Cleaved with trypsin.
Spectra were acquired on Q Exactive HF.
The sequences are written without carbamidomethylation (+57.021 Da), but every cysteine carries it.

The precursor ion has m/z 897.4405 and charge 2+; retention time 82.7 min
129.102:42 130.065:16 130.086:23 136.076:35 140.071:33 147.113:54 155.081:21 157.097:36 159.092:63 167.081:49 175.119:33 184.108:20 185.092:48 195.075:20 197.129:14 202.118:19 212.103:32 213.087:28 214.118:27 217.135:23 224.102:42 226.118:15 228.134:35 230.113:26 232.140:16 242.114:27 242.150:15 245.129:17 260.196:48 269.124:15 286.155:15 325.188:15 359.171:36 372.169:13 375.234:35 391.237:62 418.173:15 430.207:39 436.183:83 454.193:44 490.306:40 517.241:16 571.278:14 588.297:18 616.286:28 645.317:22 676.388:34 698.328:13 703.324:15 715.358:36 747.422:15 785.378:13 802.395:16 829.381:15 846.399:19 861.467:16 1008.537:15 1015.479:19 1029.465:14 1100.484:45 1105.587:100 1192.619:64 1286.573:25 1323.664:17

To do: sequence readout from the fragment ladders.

Given a precursor m/z of 897.4405 and a charge of 2+, the neutral mass equals 1792.866 Da.

y ions read from the C-terminal end; the starting point is water plus a proton (19.018):
y1 147.113: +128.095 = K
y2 260.196: +113.083 = L/I
y3 391.237: +131.041 = M
y4 490.306: +99.069 = V
y5 676.388: +186.082 = W
y6 747.422: +71.034 = A
y7 861.467: +114.045 = N
y8 1008.537: +147.070 = F
y9 1105.587: +97.050 = P
y10 1192.619: +87.032 = S
y11 1323.664: +131.045 = M
MH+ - last y ion: 470.21 = residues left unassigned

Together the steps give [470.21]MSPFNAWVMLK, with each open stretch written as its mass. Leu and Ile weigh the same, so both are written L.

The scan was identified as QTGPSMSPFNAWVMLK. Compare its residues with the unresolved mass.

470.21: QTGPS, 470.213 by calculation
Total: 1792.864 Da calculated, 1792.866 Da from the precursor.

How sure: almost certain, 99%
Ions assigned: 1105.587 is y9 | 1192.619 is y10 | 159.092 is Imm-W | 391.237 is y3 | 147.113 is y1 | 167.081 is int. PS-18 | 260.196 is y2 | 185.092 is int. PS | 1100.484 is b11-18 | 454.193 is b5-17 | 129.102 is y1-18 | 224.102 is int. GPS-18 | 490.306 is y4 | 430.207 is int. PFNA | 157.097 is int. PS-28 | 359.171 is int. PFN | 715.358 is int. PFNAWV | 676.388 is y5 | 212.103 is b2-18 | 616.286 is int. PFNAW | 213.087 is b2-17 | 242.114 is int. GPS | 230.113 is b2 | 1286.573 is b12-18 | 130.086 is y1-17 | 217.135 is int. PF-28 | 155.081 is int. GP | 202.118 is a2 | 588.297 is y10-17^2+ | 245.129 is int. PF | 1323.664 is y11 | 861.467 is y7 | 747.422 is y6 | 269.124 is b3-18 | 1008.537 is y8 | 286.155 is int. WV | 372.169 is int. NAW